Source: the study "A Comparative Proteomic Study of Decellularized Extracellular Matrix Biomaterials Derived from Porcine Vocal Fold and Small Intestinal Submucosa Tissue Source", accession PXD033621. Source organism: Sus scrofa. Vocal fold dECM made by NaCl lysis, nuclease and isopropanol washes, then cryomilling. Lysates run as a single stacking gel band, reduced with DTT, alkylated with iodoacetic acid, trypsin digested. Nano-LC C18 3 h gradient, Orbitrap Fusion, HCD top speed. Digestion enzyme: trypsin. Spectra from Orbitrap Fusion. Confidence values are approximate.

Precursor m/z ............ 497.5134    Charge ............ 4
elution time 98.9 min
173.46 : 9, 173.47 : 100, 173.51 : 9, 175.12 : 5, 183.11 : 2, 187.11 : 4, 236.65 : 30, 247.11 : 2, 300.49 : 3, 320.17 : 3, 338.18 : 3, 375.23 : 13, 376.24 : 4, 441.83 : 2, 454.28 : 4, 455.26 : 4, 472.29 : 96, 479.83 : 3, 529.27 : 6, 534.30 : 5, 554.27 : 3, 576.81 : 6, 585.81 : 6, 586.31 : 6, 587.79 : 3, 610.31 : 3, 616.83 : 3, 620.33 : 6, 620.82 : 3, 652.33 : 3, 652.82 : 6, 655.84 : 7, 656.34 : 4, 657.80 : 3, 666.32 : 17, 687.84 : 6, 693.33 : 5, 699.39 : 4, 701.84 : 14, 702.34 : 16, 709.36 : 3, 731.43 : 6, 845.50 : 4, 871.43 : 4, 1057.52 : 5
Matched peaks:
472.29,y4
236.65,y4 2+
666.32,b11 2+
702.34,b12 2+ M+1
701.84,b12 2+
375.23,y3
586.31,b10 2+ M+1
529.27,b9 2+
585.81,b10 2+
576.81,b10-H2O 2+
534.30,b5-H2O
693.33,b12-NH3 2+
1057.52,b9
175.12,y1
871.43,b8
699.39,b6
454.28,y4-H2O
455.26,y4-NH3
338.18,b3
320.17,b3-H2O
657.80,b11-NH3 2+
709.36,y12-H2O 2+
183.11,b2-H2O
Interpretation: SIHTLFGDK[Carboxymethyl]LC[Carboxymethyl]AIPSLR
Probability correct: 0.75
Also possible: none in contention
Precursor neutral mass: 1986.024 Da